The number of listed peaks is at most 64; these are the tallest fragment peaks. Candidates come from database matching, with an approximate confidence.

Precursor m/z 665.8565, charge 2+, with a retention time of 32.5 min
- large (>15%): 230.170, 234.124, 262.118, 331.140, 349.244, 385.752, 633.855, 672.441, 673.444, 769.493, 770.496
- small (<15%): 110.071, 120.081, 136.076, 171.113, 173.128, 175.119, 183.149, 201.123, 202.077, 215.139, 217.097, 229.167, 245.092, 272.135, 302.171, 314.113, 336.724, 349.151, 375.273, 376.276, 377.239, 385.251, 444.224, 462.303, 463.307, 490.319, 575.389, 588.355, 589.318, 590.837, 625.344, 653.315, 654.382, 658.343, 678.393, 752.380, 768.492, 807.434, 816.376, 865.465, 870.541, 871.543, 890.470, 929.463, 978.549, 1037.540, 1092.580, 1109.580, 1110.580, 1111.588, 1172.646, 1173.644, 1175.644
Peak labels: 175.119 y1, 678.393 y5, 807.434 y6, 377.239 b1, 653.315 b3, 816.376 b4, 929.463 b5, 272.135 y2-NH3, 890.470 y7-CH4SO, 589.318 b3-CH4SO, 752.380 b4-CH4SO, 865.465 b5-CH4SO, 978.549 b6-CH4SO, 349.244 a1, 633.855 p-CH4SO 2+, 120.081 immonium F, 136.076 immonium Y, 230.170 cleaved tag
Top candidate: (tmt)-FM(ox)EYILNR (prob. 90%)
Mass error: +2.3 ppm
Bond coverage: 6 of 7
Neutral mass: 1329.698 Da
Order taken from the database: L6-N7

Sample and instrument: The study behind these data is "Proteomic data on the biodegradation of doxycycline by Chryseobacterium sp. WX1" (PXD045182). Taxon: Chryseobacterium sp. P567. The sample: strain: WX1; material: cells; time: 24 h; medium: doxycycline degradation medium. Peptides were produced with trypsin as the protease. Acquisition: HCD on Orbitrap Exploris 480.